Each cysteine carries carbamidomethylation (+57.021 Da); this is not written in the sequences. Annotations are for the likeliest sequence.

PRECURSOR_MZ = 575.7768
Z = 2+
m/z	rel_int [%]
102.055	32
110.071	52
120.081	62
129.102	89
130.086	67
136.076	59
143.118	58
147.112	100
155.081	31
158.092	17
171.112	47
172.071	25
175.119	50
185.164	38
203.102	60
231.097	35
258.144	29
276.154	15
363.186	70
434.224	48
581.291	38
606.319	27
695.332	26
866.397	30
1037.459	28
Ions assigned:
147.112  y1
276.154  y2
363.186  y3
434.224  y4
581.291  y5
695.332  y6
866.397  y8
1037.459  y10
171.112  b2
129.102  y1-18
130.086  y1-17
258.144  y2-18
143.118  a2
172.071  int. GN
102.055  imm(E)
120.081  imm(F)
Proposed sequence: LGNGNNFASEK
Confidence in the match: very high, 99%
Mods: none
Calculated monoisotopic mass: 1149.5415 Da
Precursor mass error: -2.1 ppm
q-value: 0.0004
From protein: Protein AMBP (Ambp, Q64240)
Position in protein: 264-274
Organism: Rattus norvegicus
Precursor neutral mass: 1149.539 Da
Termini: one end was not made by the enzyme

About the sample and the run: The origin of the sample is Rattus norvegicus. Digestion: trypsin.